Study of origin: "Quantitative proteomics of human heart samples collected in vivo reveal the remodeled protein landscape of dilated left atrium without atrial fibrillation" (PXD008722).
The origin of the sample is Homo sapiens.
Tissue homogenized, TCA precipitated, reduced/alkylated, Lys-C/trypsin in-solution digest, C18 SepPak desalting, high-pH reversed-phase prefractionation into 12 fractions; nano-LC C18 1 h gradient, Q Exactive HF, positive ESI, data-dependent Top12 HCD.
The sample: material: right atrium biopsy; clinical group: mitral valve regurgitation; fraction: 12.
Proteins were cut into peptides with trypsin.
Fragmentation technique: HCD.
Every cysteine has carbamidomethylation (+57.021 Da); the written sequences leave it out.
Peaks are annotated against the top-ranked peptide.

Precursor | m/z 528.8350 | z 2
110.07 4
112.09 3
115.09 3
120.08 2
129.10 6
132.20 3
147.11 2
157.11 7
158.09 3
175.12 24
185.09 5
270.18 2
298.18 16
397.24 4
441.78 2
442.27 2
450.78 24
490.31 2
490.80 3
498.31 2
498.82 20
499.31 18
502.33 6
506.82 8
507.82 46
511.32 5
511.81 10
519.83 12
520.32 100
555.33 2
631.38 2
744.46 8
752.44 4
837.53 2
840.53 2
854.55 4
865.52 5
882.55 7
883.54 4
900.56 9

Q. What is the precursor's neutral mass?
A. Computed: 1055.655 Da. Method: (m/z − 1.00728) × 2.

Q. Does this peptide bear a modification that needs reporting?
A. No, none.

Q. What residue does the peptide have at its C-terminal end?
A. Residue: arginine (R).

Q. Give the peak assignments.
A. immonium R-NH3 (112.09), y(1)-H2O (157.11), y(1)-NH3 (158.09), y(1) (175.12), b(7)²⁺ (441.78), y(7)-NH3²⁺ (442.27), y(7)²⁺ (450.78), y(4) (502.33), prec-H2O²⁺ (519.83), prec-NH3²⁺ (520.32), b(4) (555.33), y(5) (631.38), y(6) (744.46), b(6)-NH3 (752.44), a(7) (854.55), b(7)-NH3 (865.52), b(7) (882.55), y(7)-NH3 (883.54), y(7) (900.56)

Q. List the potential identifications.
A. RRLETLLR (99%)

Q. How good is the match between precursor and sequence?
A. Error -0.9 ppm vs. calculated m/z 528.8355.

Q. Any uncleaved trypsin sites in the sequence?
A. Missed cleavage count: 2; located after R1 and R2.

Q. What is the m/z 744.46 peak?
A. The signal at m/z 744.46 is annotated y(6): the last 6 residues (LETLLR), charge 1+.

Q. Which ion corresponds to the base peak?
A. m/z 520.32 is identified as prec-NH3²⁺, representing the whole peptide after loss of ammonia.